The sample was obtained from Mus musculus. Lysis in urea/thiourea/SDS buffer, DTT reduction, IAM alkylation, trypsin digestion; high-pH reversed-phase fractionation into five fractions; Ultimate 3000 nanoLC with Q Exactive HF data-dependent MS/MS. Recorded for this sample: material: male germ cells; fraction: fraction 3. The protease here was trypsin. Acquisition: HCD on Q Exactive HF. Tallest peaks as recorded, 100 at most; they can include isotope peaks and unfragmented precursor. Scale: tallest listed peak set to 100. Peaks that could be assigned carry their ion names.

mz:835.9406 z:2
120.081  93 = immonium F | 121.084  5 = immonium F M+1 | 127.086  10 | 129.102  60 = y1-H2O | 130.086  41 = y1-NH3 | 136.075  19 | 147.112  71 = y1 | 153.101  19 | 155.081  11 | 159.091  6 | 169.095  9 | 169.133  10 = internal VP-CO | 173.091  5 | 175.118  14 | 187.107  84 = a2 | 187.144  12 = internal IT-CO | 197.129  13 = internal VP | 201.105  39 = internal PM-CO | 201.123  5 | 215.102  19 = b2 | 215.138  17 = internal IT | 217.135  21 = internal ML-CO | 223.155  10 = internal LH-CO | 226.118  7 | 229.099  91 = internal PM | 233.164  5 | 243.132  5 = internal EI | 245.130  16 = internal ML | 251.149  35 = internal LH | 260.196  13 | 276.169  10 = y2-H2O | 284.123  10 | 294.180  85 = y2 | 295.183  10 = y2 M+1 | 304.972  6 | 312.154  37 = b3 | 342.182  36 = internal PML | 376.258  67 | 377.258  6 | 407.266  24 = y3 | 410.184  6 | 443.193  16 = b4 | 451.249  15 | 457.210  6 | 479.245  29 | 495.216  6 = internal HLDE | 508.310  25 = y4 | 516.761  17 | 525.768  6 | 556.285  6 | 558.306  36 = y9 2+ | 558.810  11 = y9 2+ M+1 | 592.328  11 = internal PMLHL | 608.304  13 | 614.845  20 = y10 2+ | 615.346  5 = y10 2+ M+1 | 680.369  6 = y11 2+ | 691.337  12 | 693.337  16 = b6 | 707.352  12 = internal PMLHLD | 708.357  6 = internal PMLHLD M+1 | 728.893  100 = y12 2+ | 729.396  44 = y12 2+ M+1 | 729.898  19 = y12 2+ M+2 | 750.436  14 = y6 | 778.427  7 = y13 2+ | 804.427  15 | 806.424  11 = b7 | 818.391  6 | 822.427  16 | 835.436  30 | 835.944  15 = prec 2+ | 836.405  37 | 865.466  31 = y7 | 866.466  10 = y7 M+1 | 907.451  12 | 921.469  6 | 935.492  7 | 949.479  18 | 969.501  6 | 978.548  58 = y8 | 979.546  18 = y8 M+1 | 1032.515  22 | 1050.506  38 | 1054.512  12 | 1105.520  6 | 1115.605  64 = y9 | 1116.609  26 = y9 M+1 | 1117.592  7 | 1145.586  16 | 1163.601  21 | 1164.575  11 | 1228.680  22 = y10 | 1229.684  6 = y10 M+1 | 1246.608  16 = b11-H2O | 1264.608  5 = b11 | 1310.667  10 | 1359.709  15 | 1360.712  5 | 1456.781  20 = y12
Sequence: DVPMLHLDEITLFK, 99%
PTMs: none | Precursor error: -5.0 ppm | Intensity explained: 70% | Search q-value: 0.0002 | Protein's organism: Mus musculus | Measured neutral mass: 1669.867 Da